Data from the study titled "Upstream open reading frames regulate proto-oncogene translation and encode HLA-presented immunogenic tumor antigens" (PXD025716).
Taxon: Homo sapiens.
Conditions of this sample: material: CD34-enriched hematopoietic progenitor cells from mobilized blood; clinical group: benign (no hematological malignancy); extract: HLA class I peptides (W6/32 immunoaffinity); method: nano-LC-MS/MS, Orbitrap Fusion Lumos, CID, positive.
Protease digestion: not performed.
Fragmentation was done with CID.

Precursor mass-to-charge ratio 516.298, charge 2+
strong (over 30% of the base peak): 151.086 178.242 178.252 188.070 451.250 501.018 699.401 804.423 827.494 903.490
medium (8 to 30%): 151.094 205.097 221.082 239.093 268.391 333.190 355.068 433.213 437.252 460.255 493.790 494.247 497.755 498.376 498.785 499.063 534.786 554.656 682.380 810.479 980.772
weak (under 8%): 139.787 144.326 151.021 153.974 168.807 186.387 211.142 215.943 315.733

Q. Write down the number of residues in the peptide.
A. The peptide has 9 residues.

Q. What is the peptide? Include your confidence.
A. KVASALEKW
Probability correct: 0.98

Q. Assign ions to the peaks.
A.
y1	205.097
y2	333.190
y7	804.423
y8	903.490
b7	699.401
b8	827.494
b2-NH3	211.142
b7-NH3	682.380

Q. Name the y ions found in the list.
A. y1, y2, y7 and y8.